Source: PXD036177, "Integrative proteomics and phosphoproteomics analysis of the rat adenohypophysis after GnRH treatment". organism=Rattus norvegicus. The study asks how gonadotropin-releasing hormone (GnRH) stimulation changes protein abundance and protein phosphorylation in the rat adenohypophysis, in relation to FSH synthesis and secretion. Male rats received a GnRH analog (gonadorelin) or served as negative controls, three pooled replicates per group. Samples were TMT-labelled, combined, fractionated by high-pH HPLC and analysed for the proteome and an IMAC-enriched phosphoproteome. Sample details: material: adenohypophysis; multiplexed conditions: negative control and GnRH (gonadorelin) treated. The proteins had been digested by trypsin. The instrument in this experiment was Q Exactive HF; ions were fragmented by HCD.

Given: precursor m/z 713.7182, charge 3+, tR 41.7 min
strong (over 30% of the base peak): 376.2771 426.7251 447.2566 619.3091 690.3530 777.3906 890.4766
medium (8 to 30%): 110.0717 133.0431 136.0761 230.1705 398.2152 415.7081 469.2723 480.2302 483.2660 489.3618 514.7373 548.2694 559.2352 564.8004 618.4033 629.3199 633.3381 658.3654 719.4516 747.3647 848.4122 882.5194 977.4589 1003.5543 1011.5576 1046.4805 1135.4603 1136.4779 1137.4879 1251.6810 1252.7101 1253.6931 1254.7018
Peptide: [TMT6plex]-ELGEHGLYEYTELK[TMT6plex]
Posterior probability: 99%
Other contenders: n/a
Calculated monoisotopic mass: 2138.1301 Da | Explained intensity: 33% | Backbone bonds with an ion: 10 of 13 | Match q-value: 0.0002 | Protein: Aldehyde dehydrogenase 1A1 (Aldh1a1, P51647) | Protein positions: 477-490 | Residues the ladder does not order: E1-E4
Fragment assignments:
ion	m/z
b6++	426.7251
y1	376.2771
intact tag	230.1705
b9++	629.3199
b7++	483.2660
y4	719.4516
Imm-H	110.0717
b5++	398.2152
y5	882.5194
y2	489.3618
y3	618.4033
b4	658.3654
b8++	564.8004
Imm-Y	136.0761
y6	1011.5576